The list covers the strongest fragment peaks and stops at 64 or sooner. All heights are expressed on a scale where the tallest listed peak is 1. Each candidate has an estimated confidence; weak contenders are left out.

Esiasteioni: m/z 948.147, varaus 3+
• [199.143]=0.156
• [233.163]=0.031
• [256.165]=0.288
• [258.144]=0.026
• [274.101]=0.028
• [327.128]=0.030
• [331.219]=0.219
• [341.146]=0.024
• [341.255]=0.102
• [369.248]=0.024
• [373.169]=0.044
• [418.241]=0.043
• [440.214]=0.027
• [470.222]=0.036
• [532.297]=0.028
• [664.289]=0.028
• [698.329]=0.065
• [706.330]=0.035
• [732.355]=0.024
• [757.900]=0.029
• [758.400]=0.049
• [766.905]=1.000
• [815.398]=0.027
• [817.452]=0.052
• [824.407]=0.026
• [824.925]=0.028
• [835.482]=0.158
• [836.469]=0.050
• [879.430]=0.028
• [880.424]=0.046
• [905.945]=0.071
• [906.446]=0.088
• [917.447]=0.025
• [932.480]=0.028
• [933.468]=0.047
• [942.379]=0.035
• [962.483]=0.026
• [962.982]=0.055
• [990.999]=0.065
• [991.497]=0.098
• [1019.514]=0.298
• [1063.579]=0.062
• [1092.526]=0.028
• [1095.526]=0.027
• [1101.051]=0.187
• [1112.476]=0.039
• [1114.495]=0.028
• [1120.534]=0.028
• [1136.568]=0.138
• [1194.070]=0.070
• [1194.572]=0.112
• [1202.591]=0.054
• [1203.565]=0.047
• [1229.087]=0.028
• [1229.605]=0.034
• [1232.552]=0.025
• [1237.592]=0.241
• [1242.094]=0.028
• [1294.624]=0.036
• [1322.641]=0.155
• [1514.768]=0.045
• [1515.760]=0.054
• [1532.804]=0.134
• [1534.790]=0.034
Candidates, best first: {"VVGISDAYGGLYDPSGLDIDYLLDRR": 0.99}
PTMs: none; Calculated monoisotopic mass: 2841.4185 Da; Intensity explained: 81%; Bonds covered: 14 of 25; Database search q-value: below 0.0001; Species: Bacillus atrophaeus
Ions assigned: {"331.219": "y2", "835.482": "y6", "418.241": "y6^2", "1063.579": "y8", "532.297": "y8^2", "1532.804": "y13", "766.905": "y13^2", "905.945": "y15^2", "962.483": "y16^2", "990.999": "y17^2", "1019.514": "y18^2", "1101.051": "y19^2", "1136.568": "y20^2", "1194.070": "y21^2", "1237.592": "y22^2", "1322.641": "y24^2", "199.143": "b2", "256.165": "b3", "369.248": "b4", "932.480": "y7-H2O", "933.468": "y7-NH3", "1515.760": "y13-NH3", "757.900": "y13-H2O^2", "758.400": "y13-NH3^2", "1092.526": "y19-NH3^2", "1229.087": "y22-NH3^2", "341.255": "a4", "258.144": "internal-GIS", "274.101": "internal-SDA", "373.169": "internal-GISD", "470.222": "internal-PSGLD", "906.446": "y15^2 iso1", "962.982": "y16^2 iso1", "991.497": "y17^2 iso1", "1194.572": "y21^2 iso1"}

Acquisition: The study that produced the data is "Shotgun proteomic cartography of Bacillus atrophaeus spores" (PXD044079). Sample organism: Bacillus atrophaeus ATCC 9372. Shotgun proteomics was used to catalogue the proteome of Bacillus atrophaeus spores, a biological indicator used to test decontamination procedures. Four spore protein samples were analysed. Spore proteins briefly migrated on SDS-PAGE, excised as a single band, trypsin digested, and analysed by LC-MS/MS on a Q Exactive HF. The sample: strain: ATCC 9372; material: spores; extract: SDS-PAGE single band, trypsin digest. Protein cleavage by trypsin. Run on Q Exactive HF.